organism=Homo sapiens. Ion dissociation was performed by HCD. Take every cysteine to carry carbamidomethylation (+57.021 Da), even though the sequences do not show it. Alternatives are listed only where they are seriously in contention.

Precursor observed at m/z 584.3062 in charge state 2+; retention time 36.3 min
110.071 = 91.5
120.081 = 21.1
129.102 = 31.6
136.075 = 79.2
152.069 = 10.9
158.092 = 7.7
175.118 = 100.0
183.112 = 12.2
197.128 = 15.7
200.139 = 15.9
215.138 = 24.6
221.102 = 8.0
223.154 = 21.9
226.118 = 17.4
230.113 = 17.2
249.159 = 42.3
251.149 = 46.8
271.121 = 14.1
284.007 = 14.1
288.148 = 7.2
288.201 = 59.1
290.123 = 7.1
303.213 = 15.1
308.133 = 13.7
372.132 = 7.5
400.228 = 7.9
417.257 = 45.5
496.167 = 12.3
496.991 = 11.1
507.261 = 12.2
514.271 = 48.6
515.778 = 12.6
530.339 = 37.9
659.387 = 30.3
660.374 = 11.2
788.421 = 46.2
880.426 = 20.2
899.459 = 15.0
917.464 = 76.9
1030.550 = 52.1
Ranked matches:
1. HLEEEINKR	99%
Monoisotopic mass: 1166.6044 Da; Share of listed intensity explained: 54%; From protein: Peptide chain release factor 1-like, mitochondrial (MTRF1L, Q9UGC7); Residues: 299-307; Protein's organism: Homo sapiens
Fragment annotation:
H immonium 110.07
y1-NH3 158.09
y1 175.12
a2 223.15
b2 251.15
y2 303.21
y3-NH3 400.23
y3 417.26
y8-NH3²⁺ 507.26
y8²⁺ 515.78
y4 530.34
y5 659.39
y6 788.42
y7-H2O 899.46
y7 917.46
y8 1030.55